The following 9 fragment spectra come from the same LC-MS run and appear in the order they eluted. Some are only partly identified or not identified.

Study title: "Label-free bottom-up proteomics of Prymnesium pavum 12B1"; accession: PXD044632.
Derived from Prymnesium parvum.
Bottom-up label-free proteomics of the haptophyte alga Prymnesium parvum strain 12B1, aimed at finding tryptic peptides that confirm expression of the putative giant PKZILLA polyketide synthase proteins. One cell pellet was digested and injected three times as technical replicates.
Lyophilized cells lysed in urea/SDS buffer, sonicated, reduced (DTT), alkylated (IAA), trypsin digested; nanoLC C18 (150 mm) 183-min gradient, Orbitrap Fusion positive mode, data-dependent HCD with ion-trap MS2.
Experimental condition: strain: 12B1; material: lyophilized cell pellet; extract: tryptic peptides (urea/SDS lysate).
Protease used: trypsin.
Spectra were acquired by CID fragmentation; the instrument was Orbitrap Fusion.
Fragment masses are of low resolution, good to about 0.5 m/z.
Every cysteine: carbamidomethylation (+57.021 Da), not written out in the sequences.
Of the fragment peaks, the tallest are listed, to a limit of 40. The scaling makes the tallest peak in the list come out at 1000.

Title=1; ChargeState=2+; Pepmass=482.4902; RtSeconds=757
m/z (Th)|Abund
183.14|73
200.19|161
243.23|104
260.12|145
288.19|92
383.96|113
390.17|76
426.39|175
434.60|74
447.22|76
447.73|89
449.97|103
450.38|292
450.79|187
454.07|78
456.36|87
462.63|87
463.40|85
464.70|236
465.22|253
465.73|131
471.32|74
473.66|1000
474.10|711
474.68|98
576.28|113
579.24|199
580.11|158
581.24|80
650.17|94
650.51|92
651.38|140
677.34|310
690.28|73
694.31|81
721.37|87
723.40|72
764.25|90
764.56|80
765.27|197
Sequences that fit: no peptide assigned

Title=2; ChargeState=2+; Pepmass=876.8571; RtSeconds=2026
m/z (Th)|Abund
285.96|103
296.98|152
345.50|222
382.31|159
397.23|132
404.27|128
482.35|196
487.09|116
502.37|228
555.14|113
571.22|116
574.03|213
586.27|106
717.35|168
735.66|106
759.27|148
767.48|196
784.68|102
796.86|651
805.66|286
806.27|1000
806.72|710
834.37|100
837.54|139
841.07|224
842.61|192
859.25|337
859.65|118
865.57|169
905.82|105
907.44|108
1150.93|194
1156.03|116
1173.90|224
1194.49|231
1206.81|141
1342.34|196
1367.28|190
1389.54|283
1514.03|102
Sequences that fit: no confident match

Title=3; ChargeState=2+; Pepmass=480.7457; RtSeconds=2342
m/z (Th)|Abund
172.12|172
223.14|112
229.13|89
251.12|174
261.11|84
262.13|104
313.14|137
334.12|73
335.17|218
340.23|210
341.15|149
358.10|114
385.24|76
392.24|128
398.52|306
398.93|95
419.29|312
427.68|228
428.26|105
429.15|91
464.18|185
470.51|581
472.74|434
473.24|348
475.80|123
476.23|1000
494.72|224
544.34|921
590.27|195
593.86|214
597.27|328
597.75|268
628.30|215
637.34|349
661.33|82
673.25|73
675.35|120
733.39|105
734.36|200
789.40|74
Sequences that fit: no confident match

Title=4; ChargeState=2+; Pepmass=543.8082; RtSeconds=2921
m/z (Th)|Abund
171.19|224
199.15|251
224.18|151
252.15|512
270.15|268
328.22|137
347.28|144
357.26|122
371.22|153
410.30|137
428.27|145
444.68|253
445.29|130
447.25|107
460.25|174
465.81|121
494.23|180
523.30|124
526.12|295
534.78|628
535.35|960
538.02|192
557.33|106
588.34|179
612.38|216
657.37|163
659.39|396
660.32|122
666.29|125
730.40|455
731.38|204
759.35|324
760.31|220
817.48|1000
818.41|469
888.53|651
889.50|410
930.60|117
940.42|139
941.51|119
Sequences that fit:
#1 QLEGALKEAK, probability 0.80
#2 other, probability 0.20
Peak identities:
534.78	prec-H2O²⁺
659.39	y6
612.38	b6
588.34	y5
371.22	b3
224.18	b2-H2O
428.27	b4
347.28	y3
940.42	b9
410.30	b4-H2O
660.32	y6 iso1

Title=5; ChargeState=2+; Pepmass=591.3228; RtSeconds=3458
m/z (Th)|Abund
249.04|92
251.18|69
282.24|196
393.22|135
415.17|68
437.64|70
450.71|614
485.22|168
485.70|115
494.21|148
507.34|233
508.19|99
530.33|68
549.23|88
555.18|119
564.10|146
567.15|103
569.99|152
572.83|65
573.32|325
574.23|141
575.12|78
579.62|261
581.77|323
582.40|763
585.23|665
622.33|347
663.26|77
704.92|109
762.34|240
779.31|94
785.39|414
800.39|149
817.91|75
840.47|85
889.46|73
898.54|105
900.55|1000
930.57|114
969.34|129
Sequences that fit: not identified

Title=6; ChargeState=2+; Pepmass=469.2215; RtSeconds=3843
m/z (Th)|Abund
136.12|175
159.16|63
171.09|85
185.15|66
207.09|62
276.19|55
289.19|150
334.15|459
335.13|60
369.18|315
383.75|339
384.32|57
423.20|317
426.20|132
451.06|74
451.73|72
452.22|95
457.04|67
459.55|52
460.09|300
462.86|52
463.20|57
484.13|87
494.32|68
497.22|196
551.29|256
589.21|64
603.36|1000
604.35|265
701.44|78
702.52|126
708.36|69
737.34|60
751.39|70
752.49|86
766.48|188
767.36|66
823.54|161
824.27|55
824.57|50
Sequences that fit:
#1 EAWGAFEK, probability 0.95
Peak identities:
423.20	y3
369.18	b3-H2O or y6²⁺
460.09	prec-H2O²⁺
551.29	y5
497.22	b5-H2O
426.20	b4-H2O
494.32	y4
159.16	immonium W
737.34	y6
276.19	y2

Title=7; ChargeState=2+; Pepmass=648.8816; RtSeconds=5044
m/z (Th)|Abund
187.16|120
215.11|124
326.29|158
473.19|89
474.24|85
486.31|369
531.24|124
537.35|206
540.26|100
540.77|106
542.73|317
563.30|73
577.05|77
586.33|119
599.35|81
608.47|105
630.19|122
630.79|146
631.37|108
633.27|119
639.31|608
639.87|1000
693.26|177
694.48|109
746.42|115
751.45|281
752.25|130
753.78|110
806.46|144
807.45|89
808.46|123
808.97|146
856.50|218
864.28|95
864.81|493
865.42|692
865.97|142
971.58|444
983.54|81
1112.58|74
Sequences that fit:
#1 IVLPGALNVASSR, probability 0.55
#2 other, probability 0.45
Peak identities:
639.87	prec-H2O²⁺
971.58	y10
486.31	y10²⁺
542.73	y11²⁺
856.50	y9-H2O
326.29	b3
633.27	y6
746.42	y7

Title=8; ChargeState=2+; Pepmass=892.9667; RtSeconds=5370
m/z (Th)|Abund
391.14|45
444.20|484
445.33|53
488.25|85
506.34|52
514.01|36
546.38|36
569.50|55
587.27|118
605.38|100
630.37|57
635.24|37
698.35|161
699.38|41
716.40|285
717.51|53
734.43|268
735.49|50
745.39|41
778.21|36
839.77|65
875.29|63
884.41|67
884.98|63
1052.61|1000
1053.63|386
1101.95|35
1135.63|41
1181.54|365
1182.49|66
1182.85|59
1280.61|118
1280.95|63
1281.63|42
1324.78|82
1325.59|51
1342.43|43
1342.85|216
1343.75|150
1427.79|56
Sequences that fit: unassigned

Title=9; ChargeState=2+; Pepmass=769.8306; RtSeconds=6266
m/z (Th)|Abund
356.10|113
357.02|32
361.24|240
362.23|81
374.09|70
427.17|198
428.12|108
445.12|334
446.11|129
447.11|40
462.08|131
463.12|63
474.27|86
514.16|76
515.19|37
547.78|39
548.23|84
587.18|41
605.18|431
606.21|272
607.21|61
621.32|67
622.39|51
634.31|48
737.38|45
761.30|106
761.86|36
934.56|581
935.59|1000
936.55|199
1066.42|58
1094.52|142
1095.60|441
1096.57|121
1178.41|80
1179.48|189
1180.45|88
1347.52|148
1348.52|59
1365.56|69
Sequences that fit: no confident match